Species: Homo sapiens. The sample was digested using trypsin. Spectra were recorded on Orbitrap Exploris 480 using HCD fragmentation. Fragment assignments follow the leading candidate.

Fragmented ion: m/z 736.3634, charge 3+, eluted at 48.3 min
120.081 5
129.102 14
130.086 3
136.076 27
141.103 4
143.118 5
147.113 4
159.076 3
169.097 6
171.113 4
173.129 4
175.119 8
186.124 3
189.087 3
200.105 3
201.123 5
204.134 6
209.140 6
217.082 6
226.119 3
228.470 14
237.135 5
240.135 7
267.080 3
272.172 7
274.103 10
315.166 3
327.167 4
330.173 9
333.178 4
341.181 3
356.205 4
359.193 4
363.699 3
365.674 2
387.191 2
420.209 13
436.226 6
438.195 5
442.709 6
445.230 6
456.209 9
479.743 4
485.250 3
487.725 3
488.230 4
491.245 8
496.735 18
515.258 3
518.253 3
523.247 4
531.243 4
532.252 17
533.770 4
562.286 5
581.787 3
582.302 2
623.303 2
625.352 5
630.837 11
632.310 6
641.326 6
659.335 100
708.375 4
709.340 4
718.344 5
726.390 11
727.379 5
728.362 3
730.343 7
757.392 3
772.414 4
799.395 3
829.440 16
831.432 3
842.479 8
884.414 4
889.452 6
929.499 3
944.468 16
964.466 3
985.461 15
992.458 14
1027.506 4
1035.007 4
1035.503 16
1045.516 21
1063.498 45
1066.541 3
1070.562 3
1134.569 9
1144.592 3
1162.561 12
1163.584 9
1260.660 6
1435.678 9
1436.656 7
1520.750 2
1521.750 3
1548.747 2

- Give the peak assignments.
  y1 = 147.113; y2 = 204.134; y3 = 333.178; y4 = 420.209; y5 = 491.245; y6 = 562.286; y7 = 659.335; y7(2+) = 330.173; y8 = 772.414; y9 = 829.440; y10 = 944.468; y11 = 1045.516; y12 = 1144.592; b2 = 200.105; b3 = 356.205; b7 = 726.390; b7(2+) = 363.699; b8 = 889.452; b8(2+) = 445.230; b9 = 992.458; b9(2+) = 496.735; b10 = 1063.498; b10(2+) = 532.252; b11 = 1162.561; b11(2+) = 581.787; b12(2+) = 632.310; b14 = 1435.678; b14(2+) = 718.344; b15 = 1548.747; y1-H2O = 129.102; y1-NH3 = 130.086; y2-H2O = 186.124; y3-H2O = 315.166; y7-H2O = 641.326; y11-H2O = 1027.506; b4-NH3 = 436.226; b7-H2O = 708.375; b9-H2O(2+) = 487.725; b10-H2O(2+) = 523.247; b12-H2O(2+) = 623.303; a9 = 964.466; a10 = 1035.503; a11 = 1134.569; a15 = 1520.750; int(PA-CO) = 141.103; int(AV-CO) = 143.118; int(AS) = 159.076; int(PA) = 169.097; int(AV) = 171.113; int(VT-CO) = 173.129; int(TD-CO) = 189.087; int(VT) = 201.123; int(TD) = 217.082; int(PAA) = 240.135; int(YC) = 267.080; int(TDG) = 274.103; int(PAAS) = 327.167; int(PAASE) = 456.209; Y immonium = 136.076; a15+i = 1521.750

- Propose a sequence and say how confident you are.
  AQRPTATYCAVTDGIPAASEGK
How sure: 0.99
Competing matches: none

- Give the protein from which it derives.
  Mitochondrial mRNA pseudouridine synthase RPUSD3 (RPUSD3, Q6P087), residues 164 to 185.

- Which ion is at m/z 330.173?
  The peak at m/z 330.173 is assigned to y7(2+), which represents the last 7 residues (PAASEGK), charge 2+.